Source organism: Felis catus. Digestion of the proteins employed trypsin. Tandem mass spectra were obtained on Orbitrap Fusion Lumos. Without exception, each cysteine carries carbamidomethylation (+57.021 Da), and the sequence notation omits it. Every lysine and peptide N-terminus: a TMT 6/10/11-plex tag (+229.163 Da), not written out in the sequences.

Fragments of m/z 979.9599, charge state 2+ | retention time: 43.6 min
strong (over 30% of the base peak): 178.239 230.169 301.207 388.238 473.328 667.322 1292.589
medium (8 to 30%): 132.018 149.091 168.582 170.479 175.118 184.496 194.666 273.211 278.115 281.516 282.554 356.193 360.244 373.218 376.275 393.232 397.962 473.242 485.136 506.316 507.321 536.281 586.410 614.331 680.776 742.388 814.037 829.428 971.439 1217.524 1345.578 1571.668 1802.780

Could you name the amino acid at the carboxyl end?
It is arginine (R).

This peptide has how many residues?
15 residues long.

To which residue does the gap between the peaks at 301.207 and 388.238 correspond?
Subtraction gives 87.031, which matches the residue mass of serine (S) (87.032).

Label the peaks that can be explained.
175.12: y1 +R
373.22: y3 +PT
536.28: y4 +Y
667.32: y5 +M
1217.52: y10
1345.58: y11 +Q
1571.67: y13 +PE
301.21: b1 +A
388.24: b2 +S
614.33: b4 +PE
742.39: b5 +Q
829.43: b6 +S
1292.59: b10
356.19: y3-NH3
273.21: a1
360.24: a2
971.44: precursor-NH3(2+)
230.17: intact tag

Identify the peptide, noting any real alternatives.
1. ASPEQSYQGDMYPTR | 0.99

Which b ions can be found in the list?
b1, b2, b4, b5, b6 and b10.